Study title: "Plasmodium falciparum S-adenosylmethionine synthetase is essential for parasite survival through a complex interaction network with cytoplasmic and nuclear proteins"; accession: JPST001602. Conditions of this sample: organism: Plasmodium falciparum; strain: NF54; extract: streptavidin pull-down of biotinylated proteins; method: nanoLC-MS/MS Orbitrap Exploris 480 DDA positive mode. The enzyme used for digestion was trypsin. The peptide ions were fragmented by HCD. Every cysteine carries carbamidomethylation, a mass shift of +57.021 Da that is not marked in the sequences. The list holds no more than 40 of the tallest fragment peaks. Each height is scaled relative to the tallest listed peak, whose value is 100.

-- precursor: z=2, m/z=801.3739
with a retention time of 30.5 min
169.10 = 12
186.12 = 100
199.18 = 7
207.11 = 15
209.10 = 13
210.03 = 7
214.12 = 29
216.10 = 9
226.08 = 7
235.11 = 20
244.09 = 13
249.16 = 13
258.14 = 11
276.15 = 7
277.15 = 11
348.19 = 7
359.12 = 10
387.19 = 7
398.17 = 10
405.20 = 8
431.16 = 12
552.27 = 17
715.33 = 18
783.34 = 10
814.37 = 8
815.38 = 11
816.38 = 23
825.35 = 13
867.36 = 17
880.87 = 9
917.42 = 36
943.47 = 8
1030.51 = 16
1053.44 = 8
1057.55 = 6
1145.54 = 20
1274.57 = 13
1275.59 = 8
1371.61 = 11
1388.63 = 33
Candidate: NVNEDITTYFEEK (confidence 0.99)
Molecular formula: C70H104N16O27
Calculated mass: 1600.7257 Da
Error: +4.7 ppm
Share of listed intensity explained: 63%
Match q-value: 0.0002
Stretches of unproven order: N1-V2, E12-K13
Ion assignments:
a2	186.12
b2	214.12
int(NE-CO)	216.10
int(NE-H2O)	226.08
int(NE)	244.09
y2-H2O	258.14
y2	276.15
int(NED)	359.12
y3-H2O	387.19
y3	405.20
y4	552.27
y5	715.33
y6	816.38
y7	917.42
y8	1030.51
y9	1145.54
y10	1274.57
y11-NH3	1371.61
y11	1388.63